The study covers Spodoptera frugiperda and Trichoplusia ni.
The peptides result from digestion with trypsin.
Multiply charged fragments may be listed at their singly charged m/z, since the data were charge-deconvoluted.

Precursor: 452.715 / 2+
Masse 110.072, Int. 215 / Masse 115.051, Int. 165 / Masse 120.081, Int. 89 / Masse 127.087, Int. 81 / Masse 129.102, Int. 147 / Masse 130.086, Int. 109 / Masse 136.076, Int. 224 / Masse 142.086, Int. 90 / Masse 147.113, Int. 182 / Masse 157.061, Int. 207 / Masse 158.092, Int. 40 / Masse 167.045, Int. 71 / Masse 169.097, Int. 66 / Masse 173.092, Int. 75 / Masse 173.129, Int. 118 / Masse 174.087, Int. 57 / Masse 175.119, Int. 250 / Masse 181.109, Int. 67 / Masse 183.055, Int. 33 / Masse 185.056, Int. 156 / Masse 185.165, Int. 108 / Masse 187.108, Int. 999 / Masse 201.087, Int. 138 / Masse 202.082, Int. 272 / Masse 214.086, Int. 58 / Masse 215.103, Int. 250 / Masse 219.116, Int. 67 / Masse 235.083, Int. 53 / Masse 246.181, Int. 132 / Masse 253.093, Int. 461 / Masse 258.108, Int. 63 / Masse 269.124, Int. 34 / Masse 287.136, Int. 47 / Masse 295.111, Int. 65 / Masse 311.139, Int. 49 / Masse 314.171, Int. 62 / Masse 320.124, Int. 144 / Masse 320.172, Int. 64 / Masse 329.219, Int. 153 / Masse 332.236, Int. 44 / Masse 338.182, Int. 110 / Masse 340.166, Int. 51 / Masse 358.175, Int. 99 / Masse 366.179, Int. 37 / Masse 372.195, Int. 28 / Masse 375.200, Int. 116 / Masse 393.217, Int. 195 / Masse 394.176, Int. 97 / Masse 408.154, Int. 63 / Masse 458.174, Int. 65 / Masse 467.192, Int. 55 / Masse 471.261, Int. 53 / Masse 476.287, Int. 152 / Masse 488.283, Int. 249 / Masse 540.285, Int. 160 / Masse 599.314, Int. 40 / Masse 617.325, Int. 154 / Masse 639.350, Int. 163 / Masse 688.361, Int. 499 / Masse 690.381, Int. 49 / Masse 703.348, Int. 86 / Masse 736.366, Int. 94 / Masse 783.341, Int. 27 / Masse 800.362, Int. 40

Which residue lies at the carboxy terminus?
Lysine [K].

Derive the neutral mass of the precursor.
Mass (neutral) 903.415 Da, computed as (m/z − 1.00728) × 2.

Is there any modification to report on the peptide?
Yes. Mods: oxidation on M5.

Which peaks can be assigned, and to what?
147.11 → y1
246.18 → y2
393.22 → y3
540.29 → y4
703.35 → y5
202.08 → b2
129.10 → y1-H2O
130.09 → y1-NH3
329.22 → y3-CH4SO
476.29 → y4-CH4SO
639.35 → y5-CH4SO
800.36 → y6-NH3
185.06 → b2-NH3
174.09 → a2
458.17 → int. YFM(ox)
120.08 → imm(F)
136.08 → imm(Y)

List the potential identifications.
SNYFM(ox)VK
Confidence: 99%

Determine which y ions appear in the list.
y1, y2, y3, y4 and y5.

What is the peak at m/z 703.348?
It is y5 at m/z 703.348: the last 5 residues (YFMVK), charge 1+.

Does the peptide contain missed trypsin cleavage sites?
None present.